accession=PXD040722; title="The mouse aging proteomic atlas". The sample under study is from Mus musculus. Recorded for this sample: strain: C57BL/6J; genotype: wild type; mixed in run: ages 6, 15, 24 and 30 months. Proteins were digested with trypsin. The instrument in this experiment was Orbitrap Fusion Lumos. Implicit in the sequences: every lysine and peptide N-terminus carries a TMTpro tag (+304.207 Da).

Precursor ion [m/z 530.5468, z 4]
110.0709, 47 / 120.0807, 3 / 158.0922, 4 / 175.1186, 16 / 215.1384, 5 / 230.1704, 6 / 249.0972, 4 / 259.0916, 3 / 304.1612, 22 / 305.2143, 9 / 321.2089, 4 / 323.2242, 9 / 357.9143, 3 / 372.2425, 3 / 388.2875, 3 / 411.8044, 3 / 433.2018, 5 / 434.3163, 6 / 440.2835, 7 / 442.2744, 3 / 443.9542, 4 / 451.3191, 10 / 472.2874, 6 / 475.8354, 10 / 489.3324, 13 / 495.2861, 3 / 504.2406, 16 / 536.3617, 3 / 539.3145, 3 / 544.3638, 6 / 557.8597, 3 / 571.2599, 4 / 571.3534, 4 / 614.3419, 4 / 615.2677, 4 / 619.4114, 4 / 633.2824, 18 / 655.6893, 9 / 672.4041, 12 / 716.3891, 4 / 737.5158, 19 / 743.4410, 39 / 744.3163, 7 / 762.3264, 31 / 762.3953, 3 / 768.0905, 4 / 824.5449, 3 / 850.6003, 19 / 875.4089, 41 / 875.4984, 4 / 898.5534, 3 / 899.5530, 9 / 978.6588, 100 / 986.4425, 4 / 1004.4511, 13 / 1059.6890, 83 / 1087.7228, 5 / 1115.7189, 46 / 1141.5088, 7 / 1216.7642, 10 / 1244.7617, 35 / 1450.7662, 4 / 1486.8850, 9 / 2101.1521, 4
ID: KIQHELEEAEER
Estimated confidence: low, 50%
Alternative assignments: KLQHELEEAEER [low, 50%]
Neutral mass: 2118.158 Da
Peaks accounted for (first sequence): 175.1186 is y1 | 304.1612 is y2 | 433.2018 is y3 | 504.2406 is y4 | 633.2824 is y5 | 762.3264 is y6 | 875.4089 is y7 | 1004.4511 is y8 | 1141.5088 is y9 | 571.2599 is y9++ | 737.5158 is b1 | 850.6003 is b2 | 978.6588 is b3 | 1115.7189 is b4 | 1244.7617 is b5 | 1486.8850 is b7 | 539.3145 is b8+++ | 158.0922 is y1-NH3 | 615.2677 is y5-H2O | 744.3163 is y6-H2O | 986.4425 is y8-H2O | 1087.7228 is a4 | 1216.7642 is a5 | 259.0916 is internal EE | 110.0709 is imm H | 305.2143 is intact tag